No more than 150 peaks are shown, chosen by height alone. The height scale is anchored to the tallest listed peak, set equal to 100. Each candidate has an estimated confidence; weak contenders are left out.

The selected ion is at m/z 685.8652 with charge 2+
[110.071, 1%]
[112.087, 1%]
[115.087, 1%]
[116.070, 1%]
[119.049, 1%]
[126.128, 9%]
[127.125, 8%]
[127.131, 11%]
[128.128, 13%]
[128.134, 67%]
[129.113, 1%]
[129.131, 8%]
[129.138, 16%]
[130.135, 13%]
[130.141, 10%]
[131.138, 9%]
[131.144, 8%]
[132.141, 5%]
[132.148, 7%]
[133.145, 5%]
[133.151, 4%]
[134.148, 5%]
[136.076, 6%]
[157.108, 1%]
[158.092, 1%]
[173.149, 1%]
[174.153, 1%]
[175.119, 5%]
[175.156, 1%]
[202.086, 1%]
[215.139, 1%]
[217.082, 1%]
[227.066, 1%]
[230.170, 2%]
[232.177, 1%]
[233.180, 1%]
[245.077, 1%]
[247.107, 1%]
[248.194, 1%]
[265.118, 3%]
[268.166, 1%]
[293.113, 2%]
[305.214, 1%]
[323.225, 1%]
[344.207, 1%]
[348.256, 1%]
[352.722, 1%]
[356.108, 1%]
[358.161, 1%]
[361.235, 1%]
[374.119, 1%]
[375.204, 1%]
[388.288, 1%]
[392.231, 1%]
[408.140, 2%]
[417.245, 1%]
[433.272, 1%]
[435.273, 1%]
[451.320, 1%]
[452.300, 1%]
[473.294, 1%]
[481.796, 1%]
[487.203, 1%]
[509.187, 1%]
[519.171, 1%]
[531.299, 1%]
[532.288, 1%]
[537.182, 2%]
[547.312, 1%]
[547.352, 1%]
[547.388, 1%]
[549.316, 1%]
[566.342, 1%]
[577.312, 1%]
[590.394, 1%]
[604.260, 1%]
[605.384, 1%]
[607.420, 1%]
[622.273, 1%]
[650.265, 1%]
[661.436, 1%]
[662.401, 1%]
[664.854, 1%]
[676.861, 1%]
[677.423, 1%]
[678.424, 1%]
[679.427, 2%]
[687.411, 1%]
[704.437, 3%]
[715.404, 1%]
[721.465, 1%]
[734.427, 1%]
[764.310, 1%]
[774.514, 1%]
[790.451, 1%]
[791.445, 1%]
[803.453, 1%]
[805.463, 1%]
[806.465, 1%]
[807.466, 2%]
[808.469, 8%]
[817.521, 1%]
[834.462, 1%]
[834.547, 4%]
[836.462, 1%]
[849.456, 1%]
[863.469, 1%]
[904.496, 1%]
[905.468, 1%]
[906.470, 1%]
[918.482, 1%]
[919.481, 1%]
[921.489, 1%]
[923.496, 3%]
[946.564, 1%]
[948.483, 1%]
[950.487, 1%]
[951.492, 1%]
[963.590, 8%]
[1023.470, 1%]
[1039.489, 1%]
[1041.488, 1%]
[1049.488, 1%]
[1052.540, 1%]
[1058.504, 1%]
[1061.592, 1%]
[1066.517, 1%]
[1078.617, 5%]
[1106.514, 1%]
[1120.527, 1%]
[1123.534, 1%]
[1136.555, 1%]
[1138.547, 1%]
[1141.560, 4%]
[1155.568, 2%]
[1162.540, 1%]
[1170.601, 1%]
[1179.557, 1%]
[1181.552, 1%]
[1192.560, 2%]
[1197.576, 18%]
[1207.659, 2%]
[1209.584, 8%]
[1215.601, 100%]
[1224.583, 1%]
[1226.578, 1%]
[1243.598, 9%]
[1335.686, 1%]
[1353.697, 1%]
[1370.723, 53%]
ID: YEDEINK[TMTpro]R, 99%
Molecular formula: C53[13C]7H96N14[15N]2O20
Share of listed intensity explained: 60%
Residues whose order the peaks leave open: none
Peak assignments: imm(R-NH3) 112.087, reporter ion 126.128, reporter ion 127.125, reporter ion 127.131, reporter ion 128.128, reporter ion 128.134, imm(R) 129.113, reporter ion 129.131, reporter ion 129.138, reporter ion 130.135, reporter ion 130.141, reporter ion 131.138, reporter ion 131.144, reporter ion 132.141, reporter ion 132.148, reporter ion 133.145, reporter ion 133.151, reporter ion 134.148, imm(Y) 136.076, y1-H2O 157.108, y1-NH3 158.092, y1 175.119, a2 265.118, b2 293.113, cleaved tag 305.214, b3 408.140, y5-H2O++ 473.294, a4 509.187, b4-H2O 519.171, y6-NH3++ 531.299, b4 537.182, y2-NH3 590.394, y2 607.420, a5 622.273, b5 650.265, precursor-H2O++ 676.861, y3-NH3 704.437, y3 721.465, b6 764.310, y4-NH3 817.521, y4 834.547, y5-NH3 946.564, y5 963.590, y6-NH3 1061.592, y6 1078.617, y7 1207.659, precursor 1370.723

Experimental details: Sample species: Rattus norvegicus. Sample details: material: hippocampus; time: young adult (8 weeks old at start); tmt mix: ethanol gavage and water gavage rats; fraction: 18. Protease for the digest: trypsin. The experiment used Q Exactive HF as its mass spectrometer.